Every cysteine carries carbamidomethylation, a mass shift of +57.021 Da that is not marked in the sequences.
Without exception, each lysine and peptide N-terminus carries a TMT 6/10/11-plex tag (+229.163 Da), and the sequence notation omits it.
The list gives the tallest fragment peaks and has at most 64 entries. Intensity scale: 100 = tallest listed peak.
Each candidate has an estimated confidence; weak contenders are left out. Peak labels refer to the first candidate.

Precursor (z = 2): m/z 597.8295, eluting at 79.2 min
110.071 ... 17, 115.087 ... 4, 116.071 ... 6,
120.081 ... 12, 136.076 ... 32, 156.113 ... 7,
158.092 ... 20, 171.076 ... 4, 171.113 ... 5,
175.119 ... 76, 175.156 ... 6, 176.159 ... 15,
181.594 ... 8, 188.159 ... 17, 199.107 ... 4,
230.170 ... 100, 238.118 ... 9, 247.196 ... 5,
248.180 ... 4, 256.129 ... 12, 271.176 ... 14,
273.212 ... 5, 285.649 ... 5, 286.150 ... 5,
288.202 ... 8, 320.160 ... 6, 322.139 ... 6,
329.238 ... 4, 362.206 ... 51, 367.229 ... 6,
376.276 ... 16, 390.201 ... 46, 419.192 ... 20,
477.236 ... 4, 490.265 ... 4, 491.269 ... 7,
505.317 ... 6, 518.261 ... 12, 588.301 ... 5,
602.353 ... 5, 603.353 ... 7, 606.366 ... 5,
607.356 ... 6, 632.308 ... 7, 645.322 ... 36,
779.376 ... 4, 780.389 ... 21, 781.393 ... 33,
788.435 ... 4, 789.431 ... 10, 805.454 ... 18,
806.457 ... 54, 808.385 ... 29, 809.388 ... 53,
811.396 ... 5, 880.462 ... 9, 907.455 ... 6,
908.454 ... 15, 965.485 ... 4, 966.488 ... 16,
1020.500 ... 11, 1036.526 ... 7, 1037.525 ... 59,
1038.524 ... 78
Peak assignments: 136.08 is Y immonium | 158.09 is y1-17 | 175.12 is y1 | 230.17 is tag ion | 238.12 is int(PTG-18) | 256.13 is int(PTG) | 271.18 is y2-17 | 288.20 is y2 | 320.16 is int(GYV) | 322.14 is int(TGY) | 362.21 is a1 | 390.20 is b1 | 419.19 is int(PTGY) | 518.26 is int(PTGYV) | 588.30 is b3 | 607.36 is y5 | 645.32 is b4 | 780.39 is a5 | 788.44 is y7-17 | 805.45 is y7 | 808.39 is b5 | 907.46 is b6
Call: CPTGYVLR
Confidence: 99%
PTMs: only the fixed ones; Molecular formula: C50[13C]4H88N13[15N]O14S; Bonds covered: 6 of 7; Order not shown by the fragments: P2-T3

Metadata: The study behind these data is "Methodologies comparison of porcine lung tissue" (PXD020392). The sample was prepared from Sus scrofa domesticus. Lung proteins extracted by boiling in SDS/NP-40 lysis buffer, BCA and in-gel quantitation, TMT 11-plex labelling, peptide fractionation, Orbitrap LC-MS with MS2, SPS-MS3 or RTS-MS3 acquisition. Sample conditions: material: lung tissue; tmt mix: control and hydrogen sulfide inhalation lung samples; fraction: fraction 4. The protease used was trypsin. How were the spectra acquired? On Orbitrap Fusion Lumos, using HCD.